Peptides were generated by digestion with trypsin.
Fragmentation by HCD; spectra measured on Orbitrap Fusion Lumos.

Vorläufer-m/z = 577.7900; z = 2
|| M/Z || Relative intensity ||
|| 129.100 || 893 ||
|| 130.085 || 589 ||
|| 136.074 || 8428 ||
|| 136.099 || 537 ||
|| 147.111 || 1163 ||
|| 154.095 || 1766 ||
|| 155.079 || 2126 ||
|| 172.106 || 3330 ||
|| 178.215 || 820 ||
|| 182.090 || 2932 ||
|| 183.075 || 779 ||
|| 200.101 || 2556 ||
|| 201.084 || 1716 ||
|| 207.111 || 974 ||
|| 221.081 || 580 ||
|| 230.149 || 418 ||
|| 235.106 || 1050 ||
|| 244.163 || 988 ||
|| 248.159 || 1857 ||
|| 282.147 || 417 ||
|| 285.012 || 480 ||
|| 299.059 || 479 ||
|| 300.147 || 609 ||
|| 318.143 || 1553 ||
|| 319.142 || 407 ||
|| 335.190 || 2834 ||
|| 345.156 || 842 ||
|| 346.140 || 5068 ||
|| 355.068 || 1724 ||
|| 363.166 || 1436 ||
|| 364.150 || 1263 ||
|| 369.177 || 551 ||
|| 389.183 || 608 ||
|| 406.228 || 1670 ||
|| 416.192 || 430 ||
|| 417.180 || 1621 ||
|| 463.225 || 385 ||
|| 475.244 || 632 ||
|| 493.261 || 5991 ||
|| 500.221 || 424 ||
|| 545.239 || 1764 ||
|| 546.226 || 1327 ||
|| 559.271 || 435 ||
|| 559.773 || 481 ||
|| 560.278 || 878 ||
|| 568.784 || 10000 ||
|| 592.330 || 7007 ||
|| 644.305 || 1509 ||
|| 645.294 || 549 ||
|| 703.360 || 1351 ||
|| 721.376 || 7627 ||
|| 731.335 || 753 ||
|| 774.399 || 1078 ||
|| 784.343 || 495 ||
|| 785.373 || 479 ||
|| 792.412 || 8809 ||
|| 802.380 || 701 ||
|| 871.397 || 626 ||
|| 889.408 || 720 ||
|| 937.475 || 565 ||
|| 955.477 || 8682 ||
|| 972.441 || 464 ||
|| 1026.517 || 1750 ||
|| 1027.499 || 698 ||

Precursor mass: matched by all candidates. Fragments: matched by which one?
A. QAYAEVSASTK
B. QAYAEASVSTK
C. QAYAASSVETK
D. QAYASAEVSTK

Which one? A, QAYAEVSASTK. Matched b and y ions: 12 for A, 10 for B, 8 for C and 9 for D.

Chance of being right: 0.99
Peak identities: 130.085 -> y1-NH3; 136.074 -> imm(Y); 147.111 -> y1; 172.106 -> a2; 182.090 -> b2-H2O; 183.075 -> b2-NH3; 200.101 -> b2; 207.111 -> int. AY-CO; 230.149 -> y2-H2O; 235.106 -> int. AY; 248.159 -> y2; 335.190 -> y3; 345.156 -> b3-H2O; 346.140 -> b3-NH3; 363.166 -> b3; 364.150 -> int. YAE; 406.228 -> y4; 416.192 -> b4-H2O; 417.180 -> b4-NH3; 475.244 -> y5-H2O; 493.261 -> y5; 545.239 -> b5-H2O; 546.226 -> b5-NH3; 568.784 -> p-H2O^2+; 592.330 -> y6; 644.305 -> b6-H2O; 645.294 -> b6-NH3; 703.360 -> y7-H2O; 721.376 -> y7; 731.335 -> b7-H2O; 774.399 -> y8-H2O; 792.412 -> y8; 802.380 -> b8-H2O; 889.408 -> b9-H2O; 937.475 -> y9-H2O; 955.477 -> y9; 1026.517 -> y10